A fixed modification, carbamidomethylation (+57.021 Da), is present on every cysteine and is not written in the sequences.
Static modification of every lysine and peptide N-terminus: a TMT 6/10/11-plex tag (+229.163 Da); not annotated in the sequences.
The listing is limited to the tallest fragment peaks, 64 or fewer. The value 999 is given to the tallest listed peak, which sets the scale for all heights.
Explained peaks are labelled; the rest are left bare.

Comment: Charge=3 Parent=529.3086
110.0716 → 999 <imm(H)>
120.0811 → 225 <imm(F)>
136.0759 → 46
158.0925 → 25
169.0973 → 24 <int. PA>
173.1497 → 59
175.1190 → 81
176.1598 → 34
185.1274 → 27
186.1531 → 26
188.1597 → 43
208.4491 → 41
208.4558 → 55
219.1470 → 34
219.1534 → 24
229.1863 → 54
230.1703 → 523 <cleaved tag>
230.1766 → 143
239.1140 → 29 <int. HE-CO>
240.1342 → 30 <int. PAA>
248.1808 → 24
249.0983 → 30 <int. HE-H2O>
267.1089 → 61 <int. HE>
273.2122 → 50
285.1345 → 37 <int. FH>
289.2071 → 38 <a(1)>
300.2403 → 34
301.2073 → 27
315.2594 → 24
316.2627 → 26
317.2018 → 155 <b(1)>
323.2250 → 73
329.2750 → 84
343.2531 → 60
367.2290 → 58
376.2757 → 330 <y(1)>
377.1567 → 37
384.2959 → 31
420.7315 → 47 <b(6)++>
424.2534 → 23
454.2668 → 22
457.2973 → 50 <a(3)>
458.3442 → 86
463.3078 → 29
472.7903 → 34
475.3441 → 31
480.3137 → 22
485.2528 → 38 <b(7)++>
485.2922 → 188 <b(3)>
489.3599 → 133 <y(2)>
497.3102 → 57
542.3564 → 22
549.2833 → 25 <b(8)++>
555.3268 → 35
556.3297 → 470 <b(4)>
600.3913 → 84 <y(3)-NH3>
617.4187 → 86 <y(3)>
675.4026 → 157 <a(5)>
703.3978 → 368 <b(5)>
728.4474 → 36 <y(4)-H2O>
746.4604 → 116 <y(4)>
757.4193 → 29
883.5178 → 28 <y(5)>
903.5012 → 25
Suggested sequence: SPAAFHEQIK
Confidence: very strong, 99%
Chemical formula: C67[13C]8H118N16[15N]2O19
Monoisotopic mass: 1584.9030 Da
Error: +0.6 ppm
Share of listed intensity explained: 72%
Residues whose order the peaks leave open: P2-A3

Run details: The sample is from Homo sapiens. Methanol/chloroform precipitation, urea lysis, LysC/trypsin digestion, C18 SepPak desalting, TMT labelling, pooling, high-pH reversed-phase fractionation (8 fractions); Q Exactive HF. Sample details: run type: fraction series; material: cells; fraction: 7. The peptides come from proteins digested with trypsin. Instrument and fragmentation method: Q Exactive HF, HCD.